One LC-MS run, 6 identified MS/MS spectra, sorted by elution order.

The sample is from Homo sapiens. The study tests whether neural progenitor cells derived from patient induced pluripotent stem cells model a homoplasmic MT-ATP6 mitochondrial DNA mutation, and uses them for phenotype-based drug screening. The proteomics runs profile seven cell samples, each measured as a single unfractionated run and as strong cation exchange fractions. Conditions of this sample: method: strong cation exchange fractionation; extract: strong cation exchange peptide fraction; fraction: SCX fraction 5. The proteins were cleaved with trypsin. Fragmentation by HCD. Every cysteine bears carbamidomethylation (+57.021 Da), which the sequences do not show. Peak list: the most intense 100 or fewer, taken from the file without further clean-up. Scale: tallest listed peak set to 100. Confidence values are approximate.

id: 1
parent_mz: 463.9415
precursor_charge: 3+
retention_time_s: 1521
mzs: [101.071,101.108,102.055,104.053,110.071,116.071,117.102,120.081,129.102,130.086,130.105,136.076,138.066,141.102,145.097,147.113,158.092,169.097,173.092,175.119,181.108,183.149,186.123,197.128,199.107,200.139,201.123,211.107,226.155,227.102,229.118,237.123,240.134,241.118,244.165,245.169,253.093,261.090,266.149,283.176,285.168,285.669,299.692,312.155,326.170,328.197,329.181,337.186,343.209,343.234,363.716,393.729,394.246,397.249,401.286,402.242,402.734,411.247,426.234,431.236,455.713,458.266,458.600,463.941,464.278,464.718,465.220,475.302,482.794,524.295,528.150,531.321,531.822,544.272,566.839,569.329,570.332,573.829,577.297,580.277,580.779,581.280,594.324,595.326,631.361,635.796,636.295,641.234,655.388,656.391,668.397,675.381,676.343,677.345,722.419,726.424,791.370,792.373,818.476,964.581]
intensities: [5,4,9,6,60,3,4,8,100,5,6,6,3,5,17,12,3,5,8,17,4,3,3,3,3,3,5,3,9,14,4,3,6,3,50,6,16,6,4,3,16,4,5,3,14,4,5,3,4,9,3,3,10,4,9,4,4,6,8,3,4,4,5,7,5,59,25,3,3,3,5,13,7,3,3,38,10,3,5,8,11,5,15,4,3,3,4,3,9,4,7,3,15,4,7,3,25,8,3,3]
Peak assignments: a1 101.11, Imm-E 102.06, y1-H2O 129.10, y1-NH3 130.09, y1-H2O isotope 130.11, y1 147.11, y2-H2O 226.16, b2-H2O 240.13, b2-NH3 241.12, y2 244.17, y2 isotope 245.17, int(APP) 266.15, y5++ 285.17, y5++ isotope 285.67, b3-NH3 312.16, int(VPE) 326.17, b3 329.18, int(APPA) 337.19, y3 343.23, int(PPAK) 394.25, b8-H2O++ 402.24, b8-NH3++ 402.73, b8++ 411.25, b4 426.23, precursor-NH3+++ 458.27, precursor-NH3+++ isotope 458.60, precursor+++ 463.94, precursor+++ isotope 464.28, y9++ 482.79, b10++ 524.30, y10++ 531.32, y10++ isotope 531.82, y11++ 566.84, y5 569.33, y5 isotope 570.33, b11++ 573.83, b6-NH3 577.30, b6 594.32, b6 isotope 595.33, y12++ 631.36, y6 668.40, b7 722.42, y9 964.58
Potential peptides: {"KEAPPAKVPEVPK": 0.99}
Protein match: Titin (TTN, Q8WZ42)

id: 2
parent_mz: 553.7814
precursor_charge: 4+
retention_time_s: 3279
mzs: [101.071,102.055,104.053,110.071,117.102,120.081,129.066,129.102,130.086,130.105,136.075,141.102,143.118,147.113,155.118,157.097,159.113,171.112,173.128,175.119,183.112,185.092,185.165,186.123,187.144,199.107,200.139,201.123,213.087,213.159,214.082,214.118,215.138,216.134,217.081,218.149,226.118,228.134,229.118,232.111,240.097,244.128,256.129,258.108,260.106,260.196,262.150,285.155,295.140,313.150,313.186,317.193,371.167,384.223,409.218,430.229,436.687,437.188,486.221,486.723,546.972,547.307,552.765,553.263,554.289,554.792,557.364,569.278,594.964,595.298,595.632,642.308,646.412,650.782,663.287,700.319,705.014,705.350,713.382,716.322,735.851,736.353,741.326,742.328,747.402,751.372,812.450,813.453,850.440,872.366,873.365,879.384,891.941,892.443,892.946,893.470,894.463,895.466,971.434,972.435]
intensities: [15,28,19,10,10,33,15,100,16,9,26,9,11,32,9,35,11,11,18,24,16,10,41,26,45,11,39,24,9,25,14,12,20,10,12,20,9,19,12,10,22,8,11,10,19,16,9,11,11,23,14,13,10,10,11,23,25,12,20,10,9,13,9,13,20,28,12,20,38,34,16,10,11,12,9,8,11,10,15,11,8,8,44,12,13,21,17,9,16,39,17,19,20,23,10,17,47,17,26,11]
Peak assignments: Imm-E 102.06, Imm-M 104.05, Imm-H 110.07, a2 129.10, a2 isotope 130.11, b2 157.10, y1 175.12, a3 216.13, b3-H2O 226.12, b3 244.13, int(DAA) 258.11, b4-H2O 313.15, int(PSK) 313.19, y3 317.19, y7++ 371.17, int(PSKA) 384.22, b5 430.23, y8++ 436.69, y8++ isotope 437.19, y9++ 486.22, y9++ isotope 486.72, y5 569.28, y17+++ 594.96, y17+++ isotope 595.30, y17+++ 2nd isotope 595.63, y21+++ 705.01, y21+++ isotope 705.35, y14++ 735.85, y14++ isotope 736.35, y7 741.33, y7 isotope 742.33, y8 872.37, y8 isotope 873.37, y17++ 891.94, y17++ isotope 892.44, y17++ 2nd isotope 892.95, y9 971.43, y9 isotope 972.44
Potential peptides: {"VGSSVPSKASELVVMGDHDAAR": 0.99}
Protein match: Myomesin-3 (MYOM3, Q5VTT5)

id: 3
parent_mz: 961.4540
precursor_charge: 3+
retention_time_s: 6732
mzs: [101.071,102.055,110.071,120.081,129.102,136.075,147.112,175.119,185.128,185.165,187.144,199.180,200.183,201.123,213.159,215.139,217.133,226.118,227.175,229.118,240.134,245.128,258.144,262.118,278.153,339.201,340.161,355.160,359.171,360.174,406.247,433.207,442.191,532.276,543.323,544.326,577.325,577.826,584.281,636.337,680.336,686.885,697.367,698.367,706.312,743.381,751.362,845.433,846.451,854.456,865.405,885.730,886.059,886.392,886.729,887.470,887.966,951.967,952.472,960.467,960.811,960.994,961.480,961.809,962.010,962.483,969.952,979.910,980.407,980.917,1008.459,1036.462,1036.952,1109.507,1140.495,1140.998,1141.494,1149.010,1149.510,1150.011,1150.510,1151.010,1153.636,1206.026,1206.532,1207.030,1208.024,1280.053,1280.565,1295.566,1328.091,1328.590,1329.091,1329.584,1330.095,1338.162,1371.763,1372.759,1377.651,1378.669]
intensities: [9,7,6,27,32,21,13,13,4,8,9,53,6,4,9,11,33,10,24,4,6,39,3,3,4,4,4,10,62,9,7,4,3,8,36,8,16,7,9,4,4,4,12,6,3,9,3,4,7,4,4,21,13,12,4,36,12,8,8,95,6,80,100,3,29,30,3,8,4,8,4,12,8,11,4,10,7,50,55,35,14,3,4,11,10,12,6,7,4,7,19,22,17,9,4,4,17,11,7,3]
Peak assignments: Imm-Q 101.07, Imm-E 102.06, Imm-F 120.08, y1-H2O 129.10, y1 147.11, a2 199.18, a2 isotope 200.18, b2 227.18, y2 278.15, int(PQL) 339.20, int(NPQ) 340.16, int(PFN) 359.17, int(PFN) isotope 360.17, y3 406.25, int(PFNPQ) 584.28, y5 636.34, int(PFNPQL) 697.37, int(PFNPQL) isotope 698.37, y6 751.36, y22+++ 885.73, y22+++ isotope 886.06, y22+++ 2nd isotope 886.39, y22+++ 3rd isotope 886.73, y16++ 979.91, y16++ isotope 980.41, y8 1008.46, y17++ 1036.46, y9 1109.51, y19-NH3++ 1140.50, y19-NH3++ isotope 1141.00, y19-NH3++ 2nd isotope 1141.49, y19++ 1149.01, y19++ isotope 1149.51, y19++ 2nd isotope 1150.01, y19++ 3rd isotope 1150.51, y20++ 1206.03, y20++ isotope 1206.53, y20++ 2nd isotope 1207.03, y11 1295.57, y22++ 1328.09, y22++ isotope 1328.59, y22++ 2nd isotope 1329.09, y22++ 3rd isotope 1329.58
Potential peptides: {"LLPFNPQLFQNNCGETEQDTEKMK with an M+1 precursor": 0.90}
Protein match: Endonuclease domain-containing 1 protein (ENDOD1, O94919)

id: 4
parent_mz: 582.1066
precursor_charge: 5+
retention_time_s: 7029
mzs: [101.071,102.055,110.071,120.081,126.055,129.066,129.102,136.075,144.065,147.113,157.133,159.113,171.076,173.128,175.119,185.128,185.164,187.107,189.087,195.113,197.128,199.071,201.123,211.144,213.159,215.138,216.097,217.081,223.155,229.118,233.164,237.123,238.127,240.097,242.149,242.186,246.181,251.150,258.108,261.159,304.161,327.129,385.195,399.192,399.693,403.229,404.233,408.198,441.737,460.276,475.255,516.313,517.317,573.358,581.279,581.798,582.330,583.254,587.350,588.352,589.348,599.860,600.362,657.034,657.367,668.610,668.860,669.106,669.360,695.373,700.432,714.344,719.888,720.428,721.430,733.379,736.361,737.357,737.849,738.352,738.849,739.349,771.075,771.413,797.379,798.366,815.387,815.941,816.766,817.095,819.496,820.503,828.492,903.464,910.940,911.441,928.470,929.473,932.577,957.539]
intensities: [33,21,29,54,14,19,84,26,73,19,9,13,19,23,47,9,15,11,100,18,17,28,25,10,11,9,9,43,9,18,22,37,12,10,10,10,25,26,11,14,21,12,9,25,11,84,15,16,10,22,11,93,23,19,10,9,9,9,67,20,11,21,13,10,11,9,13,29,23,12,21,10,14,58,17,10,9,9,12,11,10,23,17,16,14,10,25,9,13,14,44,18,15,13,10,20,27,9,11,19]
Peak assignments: Imm-Q 101.07, Imm-E 102.06, Imm-H 110.07, y1 175.12, a2 189.09, b2-H2O 199.07, b2 217.08, y2 304.16, b3-H2O 327.13, y3 403.23, y3 isotope 404.23, y4 516.31, y4 isotope 517.32, y5 587.35, y5 isotope 588.35, y10++ 599.86, y10++ isotope 600.36, y6 700.43, y19+++ 733.38, y20+++ 771.08, y20+++ isotope 771.41, y21+++ 816.77, y21+++ isotope 817.10, y7 828.49, b16++ 910.94, b16++ isotope 911.44, y8 957.54
Potential peptides: {"DTQLHLDDALRGQEDLKEQLAIVER with an M+1 precursor": 0.90}
Protein match: Myosin-3 (MYH3, P11055)

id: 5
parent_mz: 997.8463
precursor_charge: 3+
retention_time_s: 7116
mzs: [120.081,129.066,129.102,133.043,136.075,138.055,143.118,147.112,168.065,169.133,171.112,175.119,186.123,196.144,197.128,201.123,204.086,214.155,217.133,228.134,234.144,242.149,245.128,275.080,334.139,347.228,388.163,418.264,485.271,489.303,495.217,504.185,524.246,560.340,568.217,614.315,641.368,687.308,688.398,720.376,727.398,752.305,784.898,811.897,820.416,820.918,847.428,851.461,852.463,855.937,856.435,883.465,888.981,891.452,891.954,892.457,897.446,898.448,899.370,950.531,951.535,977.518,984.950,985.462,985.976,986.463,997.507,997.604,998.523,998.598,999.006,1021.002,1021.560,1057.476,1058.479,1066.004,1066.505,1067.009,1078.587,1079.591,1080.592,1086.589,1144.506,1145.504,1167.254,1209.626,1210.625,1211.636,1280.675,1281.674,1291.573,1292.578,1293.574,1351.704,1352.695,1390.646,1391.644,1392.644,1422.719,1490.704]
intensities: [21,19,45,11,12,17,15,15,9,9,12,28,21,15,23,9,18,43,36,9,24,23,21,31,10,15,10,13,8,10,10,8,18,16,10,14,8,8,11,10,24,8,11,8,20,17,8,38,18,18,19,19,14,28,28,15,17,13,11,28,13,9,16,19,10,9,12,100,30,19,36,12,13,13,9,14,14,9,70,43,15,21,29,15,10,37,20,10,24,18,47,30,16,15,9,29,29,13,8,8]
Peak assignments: y1-H2O 129.10, Imm-Y 136.08, a2 143.12, y1 147.11, b2 171.11, y4-NH3++ 201.12, b3 228.13, y2 234.14, y3 347.23, y4 418.26, b5 485.27, y5 489.30, y6 560.34, b6 614.32, y7 688.40, b14++ 720.38, b7 727.40, b15++ 784.90, b16-NH3++ 811.90, b16++ 820.42, b16++ isotope 820.92, b17-NH3++ 847.43, y8 851.46, y8 isotope 852.46, b17++ 855.94, b17++ isotope 856.44, b18++ 891.45, b18++ isotope 891.95, b18++ 2nd isotope 892.46, y9 950.53, y9 isotope 951.54, precursor+++ 997.51, b21++ 1021.00, y10 1021.56, y11 1078.59, y11 isotope 1079.59, y11 2nd isotope 1080.59, y12 1209.63, y12 isotope 1210.63, y12 2nd isotope 1211.64, y13 1280.68, y13 isotope 1281.67, y14 1351.70
Potential peptides: {"AVGKEELGKNINADEAAAMGAVYQAAALSK with an M+1 precursor": 0.90}
Protein match: Hypoxia up-regulated protein 1 (HYOU1, Q9Y4L1)

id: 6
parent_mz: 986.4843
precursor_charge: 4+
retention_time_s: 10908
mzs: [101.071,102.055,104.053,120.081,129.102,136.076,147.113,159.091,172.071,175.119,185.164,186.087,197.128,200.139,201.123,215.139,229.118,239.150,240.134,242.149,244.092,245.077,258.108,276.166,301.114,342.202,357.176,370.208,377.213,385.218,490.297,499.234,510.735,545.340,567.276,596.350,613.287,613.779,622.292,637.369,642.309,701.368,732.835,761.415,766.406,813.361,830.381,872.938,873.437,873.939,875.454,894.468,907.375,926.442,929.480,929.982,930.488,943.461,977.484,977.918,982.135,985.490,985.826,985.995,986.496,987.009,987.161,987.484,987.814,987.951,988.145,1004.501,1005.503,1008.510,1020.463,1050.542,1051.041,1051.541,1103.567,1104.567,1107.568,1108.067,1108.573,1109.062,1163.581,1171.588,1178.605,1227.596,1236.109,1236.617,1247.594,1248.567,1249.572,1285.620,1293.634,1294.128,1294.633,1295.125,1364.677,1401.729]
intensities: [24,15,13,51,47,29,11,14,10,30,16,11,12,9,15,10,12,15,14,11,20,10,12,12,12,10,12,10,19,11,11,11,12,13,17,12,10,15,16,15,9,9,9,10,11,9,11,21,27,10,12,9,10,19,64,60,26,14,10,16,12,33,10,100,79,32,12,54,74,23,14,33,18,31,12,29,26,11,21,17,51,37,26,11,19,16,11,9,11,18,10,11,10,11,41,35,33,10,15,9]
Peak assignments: a1 101.07, Imm-E 102.06, Imm-M 104.05, b2-H2O++ 120.08, int(GN) 172.07, y1 175.12, int(GQ) 186.09, y3-NH3++ 200.14, int(LD-CO) 201.12, int(LD) 229.12, b2-H2O 239.15, b2-NH3 240.13, int(NE) 244.09, int(DE) 245.08, int(QE) 258.11, int(GNE) 301.11, int(IID) 342.20, int(NEL) 357.18, b3 385.22, b4-NH3 499.23, y4 545.34, b11-H2O++ 613.29, b11-NH3++ 613.78, b11++ 622.29, y12++ 701.37, y6 761.42, b7-NH3 813.36, b7 830.38, y15++ 872.94, y15++ isotope 873.44, y15++ 2nd isotope 873.94, y7 875.45, b8-NH3 926.44, y16++ 929.48, y16++ isotope 929.98, y16++ 2nd isotope 930.49, b8 943.46, b17-NH3++ 977.92, y8 1004.50, y8 isotope 1005.50, y18++ 1050.54, y18++ isotope 1051.04, y18++ 2nd isotope 1051.54, y9 1103.57, y9 isotope 1104.57, y19++ 1107.57, y19++ isotope 1108.07, y19++ 2nd isotope 1108.57, y20++ 1171.59, y21-NH3++ 1227.60, y21++ 1236.11, y21++ isotope 1236.62, y22++ 1293.63, y22++ isotope 1294.13, y22++ 2nd isotope 1294.63, y22++ 3rd isotope 1295.13, y12 1401.73
Potential peptides: {"QKQMGQEIGNELDEQNEIIDDLANLVENTDEKLR with an M+1 precursor": 0.90}
Protein match: Syntaxin-8 (STX8, Q9UNK0)